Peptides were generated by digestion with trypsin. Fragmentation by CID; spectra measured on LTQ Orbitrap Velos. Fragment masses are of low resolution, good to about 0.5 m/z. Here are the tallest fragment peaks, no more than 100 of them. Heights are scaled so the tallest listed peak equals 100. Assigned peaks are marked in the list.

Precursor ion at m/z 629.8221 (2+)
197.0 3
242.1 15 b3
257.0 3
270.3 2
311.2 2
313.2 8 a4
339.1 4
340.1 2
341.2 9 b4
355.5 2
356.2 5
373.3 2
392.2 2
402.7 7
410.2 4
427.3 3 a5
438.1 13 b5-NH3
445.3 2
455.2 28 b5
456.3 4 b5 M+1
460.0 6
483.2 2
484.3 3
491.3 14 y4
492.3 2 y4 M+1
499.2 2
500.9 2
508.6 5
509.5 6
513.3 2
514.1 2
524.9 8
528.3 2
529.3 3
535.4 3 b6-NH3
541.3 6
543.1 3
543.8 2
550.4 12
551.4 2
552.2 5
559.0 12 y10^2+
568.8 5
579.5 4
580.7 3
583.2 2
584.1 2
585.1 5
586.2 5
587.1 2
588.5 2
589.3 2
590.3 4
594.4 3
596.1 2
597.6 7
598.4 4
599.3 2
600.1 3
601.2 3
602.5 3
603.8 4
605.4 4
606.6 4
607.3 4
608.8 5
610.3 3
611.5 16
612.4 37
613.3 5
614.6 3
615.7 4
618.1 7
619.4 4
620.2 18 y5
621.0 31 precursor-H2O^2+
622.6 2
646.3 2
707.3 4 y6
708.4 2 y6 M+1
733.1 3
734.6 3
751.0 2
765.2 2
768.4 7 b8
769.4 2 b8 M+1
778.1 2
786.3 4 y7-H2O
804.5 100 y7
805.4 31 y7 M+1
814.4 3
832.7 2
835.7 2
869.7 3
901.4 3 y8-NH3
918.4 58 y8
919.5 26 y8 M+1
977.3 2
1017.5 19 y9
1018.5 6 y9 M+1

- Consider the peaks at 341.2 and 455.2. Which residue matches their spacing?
  The separation is 114.0, consistent with asparagine (N) at residue mass 114.0.

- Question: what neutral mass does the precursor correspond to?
  1257.630 Da, found by subtracting 1.00728 from the m/z and multiplying the difference by 2.

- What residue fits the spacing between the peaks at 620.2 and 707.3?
  The spacing comes out at 87.1. That corresponds to serine (S), residue mass 87.0.

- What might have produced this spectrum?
  AAVVNPSETQSR
Est. probability: 99%

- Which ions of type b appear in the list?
  b3, b4, b5 and b8.

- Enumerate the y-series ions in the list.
  y4, y5, y6, y7, y8, y9 and y10.

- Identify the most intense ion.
  m/z 804.5 is identified as y7, representing the last 7 residues (PSETQSR), charge 1+.

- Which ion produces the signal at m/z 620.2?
  m/z 620.2 is assigned as y5, that is, the last 5 residues (ETQSR), charge 1+.